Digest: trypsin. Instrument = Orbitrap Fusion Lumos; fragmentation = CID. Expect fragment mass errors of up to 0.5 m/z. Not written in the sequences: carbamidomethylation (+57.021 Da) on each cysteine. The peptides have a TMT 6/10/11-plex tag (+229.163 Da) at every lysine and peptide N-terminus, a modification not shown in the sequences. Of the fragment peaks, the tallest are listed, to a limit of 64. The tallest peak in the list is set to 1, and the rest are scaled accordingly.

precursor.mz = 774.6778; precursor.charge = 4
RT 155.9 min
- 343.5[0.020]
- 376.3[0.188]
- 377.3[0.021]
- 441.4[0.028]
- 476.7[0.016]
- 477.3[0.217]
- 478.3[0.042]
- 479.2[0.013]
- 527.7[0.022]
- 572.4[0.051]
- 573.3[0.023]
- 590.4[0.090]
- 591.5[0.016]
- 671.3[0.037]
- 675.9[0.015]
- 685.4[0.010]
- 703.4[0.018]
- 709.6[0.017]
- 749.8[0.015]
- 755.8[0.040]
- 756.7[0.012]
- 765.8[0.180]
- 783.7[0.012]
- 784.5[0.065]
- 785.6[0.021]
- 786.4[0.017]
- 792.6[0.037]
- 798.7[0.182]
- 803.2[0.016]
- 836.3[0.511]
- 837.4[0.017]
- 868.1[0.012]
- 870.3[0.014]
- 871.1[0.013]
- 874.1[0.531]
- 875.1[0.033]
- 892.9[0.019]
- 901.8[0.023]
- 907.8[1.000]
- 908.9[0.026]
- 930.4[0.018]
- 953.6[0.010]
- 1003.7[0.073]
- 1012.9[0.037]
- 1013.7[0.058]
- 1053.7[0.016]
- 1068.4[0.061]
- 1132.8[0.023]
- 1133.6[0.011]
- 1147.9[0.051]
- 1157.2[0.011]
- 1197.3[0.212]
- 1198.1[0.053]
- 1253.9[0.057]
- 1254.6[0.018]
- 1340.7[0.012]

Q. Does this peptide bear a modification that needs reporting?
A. The answer is no.

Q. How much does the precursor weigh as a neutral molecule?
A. 3094.682 Da, found by subtracting 1.00728 from the m/z and multiplying the difference by 4.

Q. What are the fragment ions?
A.
y1 +K	376.3
y2 +T	477.3
y3 +L	590.4
b4	671.3
b5 +L	784.5
b16^2	1003.7
b19^2 +EEE	1197.3
b20^2 +L	1253.9
y3-H2O	572.4
y18-H2O^3 or y18-NH3^3	765.8
y1 isotope	377.3
y2 isotope	478.3
y3-H2O isotope	573.3
y3 isotope	591.5
b5 isotope	785.6

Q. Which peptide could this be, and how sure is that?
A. LTVQLPATPDEIDHVFEEELLTK 99%